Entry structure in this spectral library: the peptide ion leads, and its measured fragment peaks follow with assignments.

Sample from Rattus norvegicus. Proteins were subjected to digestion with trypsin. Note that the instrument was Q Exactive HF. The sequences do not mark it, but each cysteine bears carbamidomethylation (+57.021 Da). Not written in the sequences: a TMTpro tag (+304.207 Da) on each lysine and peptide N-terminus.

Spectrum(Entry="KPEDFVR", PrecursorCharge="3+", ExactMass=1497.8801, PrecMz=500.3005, peaks={110.071: 4, 120.081: (7, "F immonium"), 158.092: (4, "y1-NH3"), 175.119: (28, "y1"), 230.170: 4, 305.214: (4, "intact tag"), 342.129: (5, "internal-PED"), 421.255: (41, "y3"), 489.198: (4, "internal-PEDF"), 536.282: (9, "y4"), 576.380: 4, 577.380: 9, 580.390: 9, 737.516: (10, "b1"), 745.350: (4, "y6-NH3"), 762.378: (31, "y6"), 918.502: 5, 922.516: 5, 1078.638: (34, "b4"), 1106.577: 6, 1112.596: 6, 1160.587: 15, 1167.612: 15, 1176.615: 20, 1178.612: 59, 1182.635: 11, 1184.635: 30, 1186.642: 21, 1206.609: 16, 1209.622: 6, 1212.632: 5, 1214.640: 8, 1225.706: (14, "b5"), 1269.724: 4, 1320.727: 6, 1324.742: 10, 1337.748: 100, 1341.760: 74, 1367.749: 7, 1498.886: (56, "parent")})
Reliability: 99%

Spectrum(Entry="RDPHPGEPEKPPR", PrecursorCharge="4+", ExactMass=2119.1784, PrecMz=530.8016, peaks={110.071: (11, "H immonium"), 158.964: 6, 166.061: 8, 175.119: (5, "y1"), 207.124: 5, 227.340: 3, 235.119: 19, 252.682: 6, 288.675: (21, "b2^2"), 298.922: 3, 369.224: (4, "y3"), 388.287: 3, 391.733: 5, 401.266: (5, "y4^2"), 405.731: (8, "b4^2"), 504.357: 4, 524.956: 3, 559.316: (8, "b2-NH3"), 575.329: 4, 576.342: (17, "b2"), 649.684: 3, 797.925: 3, 810.455: (6, "b4"), 867.488: (5, "b10-H2O^2"), 891.946: 4, 903.472: 5, 1027.621: (22, "y6"), 1093.570: (12, "b7"), 1149.605: 8, 1154.615: 6, 1310.738: (69, "y9"), 1544.847: (11, "y11"), 1751.965: (10, "b10"), 1799.910: 19, 1806.941: 14, 1832.928: 7, 1959.045: 52, 1963.059: 80, 2120.182: (100, "parent"), 2120.306: 7})
Reliability: 99%

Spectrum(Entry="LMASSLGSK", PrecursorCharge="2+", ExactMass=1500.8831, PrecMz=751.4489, peaks={110.071: 1, 175.119: 2, 230.170: 3, 232.177: 1, 233.180: 2, 305.214: (4, "intact tag"), 323.225: 2, 390.303: (2, "a1"), 418.298: (8, "b1"), 451.320: (4, "y1"), 538.352: (2, "y2"), 549.339: (5, "b2"), 595.373: (7, "y3"), 620.376: (4, "b3"), 707.408: (3, "b4"), 708.457: (3, "y4"), 776.429: (1, "b5-H2O"), 794.438: (4, "b5"), 795.490: (4, "y5"), 882.521: (5, "y6"), 889.511: (2, "b6-H2O"), 907.523: (4, "b6"), 953.559: (5, "y7"), 964.545: (2, "b7"), 1051.577: (2, "b8"), 1084.599: (7, "y8"), 1197.683: 2, 1269.716: 3, 1272.728: 3, 1323.741: 3, 1326.750: 2, 1340.752: 36, 1344.765: 37, 1370.750: 2, 1437.875: 1, 1483.880: 3, 1501.889: (100, "parent"), 2028.199: 4, 2092.174: 4})
Reliability: 99%

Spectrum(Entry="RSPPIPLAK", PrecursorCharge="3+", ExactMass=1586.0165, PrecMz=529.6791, peaks={110.071: 38, 175.119: 5, 183.149: 10, 211.144: 5, 230.170: 7, 305.214: (10, "intact tag"), 306.156: 8, 323.225: 15, 440.283: 5, 442.273: 5, 451.320: (24, "y1"), 520.351: 9, 522.357: (28, "y2"), 531.320: (15, "b2-NH3"), 548.348: (5, "b2"), 572.358: 5, 600.379: 5, 635.441: (14, "y3"), 714.458: (5, "a4"), 732.494: (40, "y4"), 742.452: (19, "b4"), 810.514: 5, 827.542: (69, "a5"), 838.510: (7, "b5-NH3"), 855.536: (27, "b5"), 879.549: 8, 952.589: (10, "b6"), 1037.679: (16, "a7"), 1065.676: (11, "b7"), 1108.715: (7, "a8"), 1136.710: (8, "b8"), 1248.729: 6, 1254.749: 6, 1266.755: 34, 1274.781: 37, 1295.755: 7, 1302.777: 7, 1426.786: 15, 1426.889: 100, 1587.023: (27, "parent")})
Reliability: 99%

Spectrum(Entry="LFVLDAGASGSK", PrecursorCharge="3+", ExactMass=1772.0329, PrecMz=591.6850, peaks={110.071: 4, 117.066: (2, "internal-SG-CO"), 120.081: (6, "F immonium"), 145.061: (3, "internal-SG"), 159.076: (6, "internal-AS"), 187.071: (5, "internal-DA"), 198.087: (2, "internal-GAS-H2O"), 216.098: (2, "internal-GAS"), 229.118: (17, "internal-LD"), 230.170: 4, 233.180: 2, 244.093: (5, "internal-DAG"), 305.214: (5, "intact tag"), 328.187: (7, "internal-VLD"), 388.288: 2, 390.303: (3, "a1"), 418.298: (16, "b1"), 451.320: (20, "y1"), 520.341: (4, "y2-H2O"), 535.305: 2, 537.375: (2, "a2"), 538.352: (21, "y2"), 564.364: 2, 565.367: (55, "b2"), 577.363: (6, "y3-H2O"), 595.373: (30, "y3"), 636.440: (5, "a3"), 663.432: 4, 664.396: (8, "y4-H2O"), 664.435: (100, "b3"), 682.405: (31, "y4"), 735.432: (2, "y5-H2O"), 753.442: (5, "y5"), 777.519: (28, "b4"), 792.453: (3, "y6-H2O"), 810.464: (7, "y6"), 843.452: 3, 892.546: (44, "b5"), 963.583: (7, "b6"), 1020.605: (10, "b7")})
Reliability: 99%